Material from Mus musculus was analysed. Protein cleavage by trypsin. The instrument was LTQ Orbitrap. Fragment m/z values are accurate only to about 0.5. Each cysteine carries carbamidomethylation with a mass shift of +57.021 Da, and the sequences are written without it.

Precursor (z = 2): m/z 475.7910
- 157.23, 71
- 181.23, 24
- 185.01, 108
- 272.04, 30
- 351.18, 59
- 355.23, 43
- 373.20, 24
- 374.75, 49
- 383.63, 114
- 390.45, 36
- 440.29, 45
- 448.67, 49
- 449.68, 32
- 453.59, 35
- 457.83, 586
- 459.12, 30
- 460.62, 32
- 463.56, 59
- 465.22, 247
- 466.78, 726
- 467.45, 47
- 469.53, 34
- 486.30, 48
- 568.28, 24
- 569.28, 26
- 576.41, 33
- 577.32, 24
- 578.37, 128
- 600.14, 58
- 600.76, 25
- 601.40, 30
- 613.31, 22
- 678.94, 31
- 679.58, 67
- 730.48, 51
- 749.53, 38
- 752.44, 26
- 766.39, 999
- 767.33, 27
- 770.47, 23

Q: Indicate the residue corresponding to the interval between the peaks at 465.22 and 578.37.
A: The two peaks differ by 113.15; this matches leucine or isoleucine (L/I), residue mass 113.08.

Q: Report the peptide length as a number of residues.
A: The peptide has 9 residues.

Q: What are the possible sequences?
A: {"AISTLNGLR(+6)": "99%"}

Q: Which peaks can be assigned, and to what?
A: 181.23 is y(1), 185.01 is b(2), 272.04 is b(3), 351.18 is y(3), 355.23 is b(4)-H2O, 373.20 is b(4), 383.63 is y(7)²⁺, 465.22 is y(4), 466.78 is parent-H2O²⁺, 486.30 is b(5), 578.37 is y(5), 600.14 is b(6), 752.44 is b(8)-H2O, 766.39 is y(7), 767.33 is y(7) isotope, 770.47 is b(8)

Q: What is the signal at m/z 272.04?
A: m/z 272.04 = b(3); the first 3 residues (AIS), charge 1+.

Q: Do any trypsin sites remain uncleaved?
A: No.

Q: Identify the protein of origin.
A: ELAV-like protein 1 (Elavl1, P70372), residues 77 to 85.